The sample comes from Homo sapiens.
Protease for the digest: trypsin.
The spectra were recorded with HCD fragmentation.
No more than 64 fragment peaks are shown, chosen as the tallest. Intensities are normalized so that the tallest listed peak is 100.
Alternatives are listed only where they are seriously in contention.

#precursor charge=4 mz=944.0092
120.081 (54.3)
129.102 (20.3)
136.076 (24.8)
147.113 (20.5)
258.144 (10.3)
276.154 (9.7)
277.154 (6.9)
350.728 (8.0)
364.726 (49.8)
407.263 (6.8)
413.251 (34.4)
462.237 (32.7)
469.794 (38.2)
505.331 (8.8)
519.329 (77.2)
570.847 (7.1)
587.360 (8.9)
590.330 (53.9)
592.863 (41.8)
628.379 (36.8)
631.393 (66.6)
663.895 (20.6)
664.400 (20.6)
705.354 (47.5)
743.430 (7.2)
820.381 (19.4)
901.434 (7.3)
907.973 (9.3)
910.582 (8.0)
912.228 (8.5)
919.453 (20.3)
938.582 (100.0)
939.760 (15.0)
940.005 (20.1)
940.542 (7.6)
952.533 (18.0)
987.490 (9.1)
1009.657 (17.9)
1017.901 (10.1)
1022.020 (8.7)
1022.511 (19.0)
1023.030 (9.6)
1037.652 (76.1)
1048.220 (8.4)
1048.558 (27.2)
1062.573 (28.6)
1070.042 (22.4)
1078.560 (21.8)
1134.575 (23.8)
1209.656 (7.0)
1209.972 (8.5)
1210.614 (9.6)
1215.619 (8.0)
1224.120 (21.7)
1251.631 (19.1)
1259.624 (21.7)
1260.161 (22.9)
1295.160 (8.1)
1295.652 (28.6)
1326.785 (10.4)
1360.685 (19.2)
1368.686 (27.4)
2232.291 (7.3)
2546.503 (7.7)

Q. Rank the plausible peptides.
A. {"IRFTLPPLVFAAYQLAFRYKENSKVDDKWEK": "99%"}

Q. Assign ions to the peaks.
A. [(120.081, "imm F"), (129.102, "y1-H2O+"), (136.076, "imm Y"), (147.113, "y1+"), (258.144, "y2-H2O+"), (276.154, "y2+"), (364.726, "b6++"), (407.263, "int(PPLV)"), (413.251, "b7++"), (462.237, "y3+"), (469.794, "b8++"), (519.329, "b9++"), (590.330, "y4+"), (592.863, "b10++"), (628.379, "b11++"), (631.393, "b5+"), (663.895, "b12++"), (664.400, "b12++ 13C"), (705.354, "y5+"), (820.381, "y6+"), (901.434, "y7-H2O+"), (910.582, "a8+"), (919.453, "y7+"), (938.582, "b8+"), (939.760, "parent-NH3++++"), (940.005, "parent-NH3++++ 13C"), (1009.657, "a9+"), (1022.020, "y16++"), (1037.652, "b9+"), (1048.220, "y26+++"), (1048.558, "y26+++ 13C"), (1070.042, "y17-NH3++"), (1078.560, "y17++"), (1134.575, "y9+"), (1209.656, "b30+++"), (1215.619, "y19-NH3++"), (1224.120, "y19++"), (1259.624, "y20++"), (1295.160, "y21++"), (1326.785, "b12+"), (1368.686, "y22++")]

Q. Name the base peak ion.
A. The identity of the m/z 938.582 peak is b8+: the first 8 residues (IRFTLPPL), charge 1+.

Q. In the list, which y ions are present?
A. y1, y2, y3, y4, y5, y6, y7, y9, y16, y17, y19, y20, y21, y22 and y26.

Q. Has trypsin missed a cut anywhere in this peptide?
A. 5 missed: after R2, R18, K20, K24 and K28.

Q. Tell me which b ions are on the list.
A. b5, b6, b7, b8, b9, b10, b11, b12 and b30.